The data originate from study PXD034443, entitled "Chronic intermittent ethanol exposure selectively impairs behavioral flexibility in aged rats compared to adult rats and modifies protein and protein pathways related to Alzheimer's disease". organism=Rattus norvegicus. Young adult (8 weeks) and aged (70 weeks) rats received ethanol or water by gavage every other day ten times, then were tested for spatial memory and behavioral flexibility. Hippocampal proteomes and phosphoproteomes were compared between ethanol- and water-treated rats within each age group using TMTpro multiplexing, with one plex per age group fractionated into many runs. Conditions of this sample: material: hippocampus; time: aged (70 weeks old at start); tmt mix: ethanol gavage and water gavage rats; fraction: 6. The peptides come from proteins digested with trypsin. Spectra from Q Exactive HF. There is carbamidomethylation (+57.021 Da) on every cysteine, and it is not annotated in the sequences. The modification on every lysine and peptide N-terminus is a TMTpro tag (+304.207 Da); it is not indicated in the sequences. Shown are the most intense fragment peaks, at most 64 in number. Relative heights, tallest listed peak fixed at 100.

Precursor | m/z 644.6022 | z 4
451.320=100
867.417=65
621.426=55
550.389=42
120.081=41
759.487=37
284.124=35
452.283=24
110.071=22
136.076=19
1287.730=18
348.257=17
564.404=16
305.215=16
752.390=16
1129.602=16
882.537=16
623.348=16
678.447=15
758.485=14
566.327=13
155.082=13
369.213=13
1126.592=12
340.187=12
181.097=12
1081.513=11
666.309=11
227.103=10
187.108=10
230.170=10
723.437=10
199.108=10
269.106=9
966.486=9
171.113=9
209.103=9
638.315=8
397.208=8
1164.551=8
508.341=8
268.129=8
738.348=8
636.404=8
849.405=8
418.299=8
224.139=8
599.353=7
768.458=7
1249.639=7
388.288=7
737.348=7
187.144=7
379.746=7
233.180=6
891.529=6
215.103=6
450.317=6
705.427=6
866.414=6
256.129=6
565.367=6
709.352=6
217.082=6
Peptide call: FNGEDVDTISPTLGFNIK
Confidence in the match: 99%
Alternative assignments: none in contention
Chemical formula: C104[13C]14H185N23[15N]4O36; Calculated monoisotopic mass: 2574.3827 Da; Organism: Rattus norvegicus; Order taken from the database: T8-L13, G14-F15
Marked peaks:
| m/z | ion |
|---|---|
| 451.32 | y1 |
| 564.40 | y2 |
| 678.45 | y3 |
| 882.54 | y5 |
| 452.28 | b1 |
| 566.33 | b2 |
| 623.35 | b3 |
| 752.39 | b4 |
| 867.42 | b5 |
| 966.49 | b6 |
| 1081.51 | b7 |
| 849.41 | b5-H2O |
| 1164.55 | b8-H2O |
| 369.21 | internal PTLG |
| 120.08 | immonium F |
| 305.22 | intact tag |